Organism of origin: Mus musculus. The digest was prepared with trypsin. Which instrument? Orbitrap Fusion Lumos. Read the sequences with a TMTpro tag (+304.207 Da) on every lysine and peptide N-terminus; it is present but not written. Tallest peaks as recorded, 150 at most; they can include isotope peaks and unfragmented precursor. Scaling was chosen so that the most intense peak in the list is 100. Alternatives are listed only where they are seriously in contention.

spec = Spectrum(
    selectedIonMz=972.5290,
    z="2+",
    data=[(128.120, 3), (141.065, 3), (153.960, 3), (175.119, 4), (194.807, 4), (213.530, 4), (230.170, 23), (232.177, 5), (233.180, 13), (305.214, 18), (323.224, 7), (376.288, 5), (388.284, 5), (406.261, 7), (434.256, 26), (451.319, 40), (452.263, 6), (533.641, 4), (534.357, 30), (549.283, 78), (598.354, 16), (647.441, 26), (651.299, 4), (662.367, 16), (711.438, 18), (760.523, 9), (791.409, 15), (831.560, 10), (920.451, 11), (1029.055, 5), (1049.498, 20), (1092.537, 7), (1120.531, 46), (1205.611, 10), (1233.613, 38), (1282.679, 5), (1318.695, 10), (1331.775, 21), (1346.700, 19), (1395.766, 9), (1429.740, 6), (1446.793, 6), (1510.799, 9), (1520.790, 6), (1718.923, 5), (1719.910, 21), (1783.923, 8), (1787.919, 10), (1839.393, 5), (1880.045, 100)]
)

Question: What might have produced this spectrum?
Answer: EN[+0.9840]LEEEAIIM[+15.9949]K (confident)

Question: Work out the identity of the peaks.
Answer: cleaved tag 305.214 | a1 406.261 | b1 434.256 | y1 451.319 | y2-CH4SO 534.357 | b2 549.283 | y2 598.354 | y3-CH4SO 647.441 | b3 662.367 | y3 711.438 | y4-CH4SO 760.523 | b4 791.409 | y5-CH4SO 831.560 | b5 920.451 | b6 1049.498 | a7 1092.537 | b7 1120.531 | b8 1233.613 | y8 1282.679 | a9 1318.695 | y9-CH4SO 1331.775 | b9 1346.700 | y9 1395.766 | b10-CH4SO 1429.740 | y10-CH4SO 1446.793 | y10 1510.799